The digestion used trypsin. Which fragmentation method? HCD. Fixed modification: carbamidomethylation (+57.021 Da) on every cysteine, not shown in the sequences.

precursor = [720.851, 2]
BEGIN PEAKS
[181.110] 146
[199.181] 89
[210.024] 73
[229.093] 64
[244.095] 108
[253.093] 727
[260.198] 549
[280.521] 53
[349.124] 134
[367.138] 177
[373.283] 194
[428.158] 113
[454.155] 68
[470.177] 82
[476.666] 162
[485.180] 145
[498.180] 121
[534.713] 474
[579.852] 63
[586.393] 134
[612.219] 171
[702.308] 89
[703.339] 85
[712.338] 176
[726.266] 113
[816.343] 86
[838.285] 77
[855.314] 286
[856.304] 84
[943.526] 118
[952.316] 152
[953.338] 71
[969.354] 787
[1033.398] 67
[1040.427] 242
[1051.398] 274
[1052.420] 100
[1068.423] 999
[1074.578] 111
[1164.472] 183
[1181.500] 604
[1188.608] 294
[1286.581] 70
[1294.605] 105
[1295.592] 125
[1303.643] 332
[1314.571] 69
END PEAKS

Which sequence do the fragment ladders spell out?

Precursor (2+) at m/z 720.851: neutral mass 1439.687 Da.

From a start of water plus a proton (19.018), the y ions read from the C-terminal end:
y2 260.198: +241.180 = possibly K + L/I (order not shown)
y3 373.283: +113.085 = L/I
y5 586.393: +213.110 = possibly G + R, or N + V (order not shown)
y? 943.526: +357.133 = a gap, left open
y? 1074.578: +131.052 = M
y? 1188.608: +114.030 = N
y? 1303.643: +115.035 = D
What is left from the last y ion to MH+: 137.05 = H

Reading the b ions from the N-terminus, with a proton (1.007) as the start:
b2 253.093: +252.086 = possibly D + H (order not shown)
b3 367.138: +114.045 = N
b4 498.180: +131.042 = M
b5 612.219: +114.039 = N
b6 726.266: +114.047 = N
b7 855.314: +129.048 = E
b8 969.354: +114.040 = N
b9 1068.423: +99.069 = V
b10 1181.500: +113.077 = L/I
Difference between MH+ less water and the last b ion: 241.18 = possibly K + L/I (order not shown)

From these steps alone: HDNMNNENVL<gap 241.180>. Read L as L or I.

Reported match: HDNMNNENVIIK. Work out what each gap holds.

Gap 241.180 -> IK (241.179)
Its calculated mass is 1439.683 Da, and the precursor gives 1439.687.

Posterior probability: 0.99
Peak labels:
* 229.093 = internal-NN
* 244.095 = internal-NE
* 253.093 = b2
* 260.198 = y2
* 349.124 = b3-H2O
* 367.138 = b3
* 373.283 = y3
* 428.158 = b7 2+
* 476.666 = b8-NH3 2+
* 485.180 = b8 2+
* 498.180 = b4
* 534.713 = b9 2+
* 586.393 = y5
* 612.219 = b5
* 712.338 = parent-NH3 2+
* 726.266 = b6
* 838.285 = b7-NH3
* 855.314 = b7
* 943.526 = y8
* 952.316 = b8-NH3
* 969.354 = b8
* 1040.427 = a9
* 1051.398 = b9-NH3
* 1068.423 = b9
* 1074.578 = y9
* 1164.472 = b10-NH3
* 1181.500 = b10
* 1188.608 = y10
* 1294.605 = b11
* 1303.643 = y11